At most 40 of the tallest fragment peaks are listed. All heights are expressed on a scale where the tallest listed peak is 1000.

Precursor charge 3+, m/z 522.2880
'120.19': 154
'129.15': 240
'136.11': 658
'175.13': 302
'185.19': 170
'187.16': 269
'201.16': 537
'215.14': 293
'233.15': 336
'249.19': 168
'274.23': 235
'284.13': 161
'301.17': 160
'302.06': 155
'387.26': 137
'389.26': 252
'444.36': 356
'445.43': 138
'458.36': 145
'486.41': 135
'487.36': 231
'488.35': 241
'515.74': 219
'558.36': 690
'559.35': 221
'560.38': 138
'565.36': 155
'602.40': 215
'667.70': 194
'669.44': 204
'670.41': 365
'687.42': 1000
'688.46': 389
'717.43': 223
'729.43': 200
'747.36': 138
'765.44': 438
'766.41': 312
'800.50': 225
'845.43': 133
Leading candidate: FIQVNYLENGIVR 99%
PTMs: none | Molecular formula: C72H113N19O20 | Explained intensity: 57% | Cleavages seen: 10 of 12 | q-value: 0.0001 | Taxon: Mus musculus | Precursor neutral mass: 1563.842 Da | Stretches of unproven order: F1-Q3
Peaks accounted for: immonium F 120.19, immonium Y 136.11, y1 175.13, a2 233.15, y2 274.23, y3 387.26, b3 389.26, y4 444.36, y4 13C 445.43, b4 488.35, y5 558.36, y5 13C 559.35, b5 602.40, y6-H2O 669.44, y6 687.42, y6 13C 688.46, b6 765.44, y7 800.50

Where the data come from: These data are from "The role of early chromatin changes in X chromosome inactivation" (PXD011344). Sample organism: Mus musculus. Sample details: strain: TX1072 female embryonic stem cell line or derived clone; material: embryonic stem cell nuclear extract; extract: anti-FLAG immunoprecipitation, on-bead digest. Cleavage enzyme: trypsin. Mass spectrometer Orbitrap Fusion, fragmentation HCD. Fragment m/z values are accurate only to about 0.5.